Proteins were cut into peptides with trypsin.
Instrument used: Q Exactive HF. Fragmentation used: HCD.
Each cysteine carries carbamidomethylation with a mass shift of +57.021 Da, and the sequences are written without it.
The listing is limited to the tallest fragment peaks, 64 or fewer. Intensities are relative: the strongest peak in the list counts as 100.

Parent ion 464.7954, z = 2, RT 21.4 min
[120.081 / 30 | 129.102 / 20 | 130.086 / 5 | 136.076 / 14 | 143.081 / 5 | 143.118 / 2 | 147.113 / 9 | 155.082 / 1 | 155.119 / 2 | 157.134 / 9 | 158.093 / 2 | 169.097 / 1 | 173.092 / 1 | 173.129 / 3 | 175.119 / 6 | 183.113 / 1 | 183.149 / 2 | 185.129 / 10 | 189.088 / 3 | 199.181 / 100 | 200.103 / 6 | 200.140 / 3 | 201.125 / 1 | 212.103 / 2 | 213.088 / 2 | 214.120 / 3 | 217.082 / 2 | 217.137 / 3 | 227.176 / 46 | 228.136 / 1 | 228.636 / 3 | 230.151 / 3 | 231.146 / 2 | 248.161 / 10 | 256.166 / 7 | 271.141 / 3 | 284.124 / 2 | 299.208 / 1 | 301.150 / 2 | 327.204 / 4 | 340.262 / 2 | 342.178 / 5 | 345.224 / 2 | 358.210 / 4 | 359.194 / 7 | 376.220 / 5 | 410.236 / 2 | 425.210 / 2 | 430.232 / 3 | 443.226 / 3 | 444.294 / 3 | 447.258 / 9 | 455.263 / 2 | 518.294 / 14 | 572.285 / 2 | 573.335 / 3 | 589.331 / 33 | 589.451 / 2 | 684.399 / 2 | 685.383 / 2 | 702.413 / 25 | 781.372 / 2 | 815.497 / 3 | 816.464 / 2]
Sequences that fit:
  LLIAAAQTK (high)
Modifications: none
Theoretical neutral mass: 927.5753 Da
Precursor mass error: +1.0 ppm
Matched intensity: 76%
Backbone bonds with an ion: 8 of 8
Residues whose order the peaks leave open: none
Assignments: 147.113 y1, 248.161 y2, 376.220 y3, 447.258 y4, 518.294 y5, 589.331 y6, 702.413 y7, 815.497 y8, 227.176 b2, 340.262 b3, 129.102 y1-H2O, 130.086 y1-NH3, 230.151 y2-H2O, 358.210 y3-H2O, 359.194 y3-NH3, 430.232 y4-NH3, 684.399 y7-H2O, 685.383 y7-NH3, 199.181 a2, 143.081 int AA, 157.134 int IA-CO, 185.129 int IA, 200.103 int AQ, 214.120 int AAA, 256.166 int IAA, 271.141 int AAQ, 301.150 int AQT, 327.204 int IAAA, 342.178 int AAAQ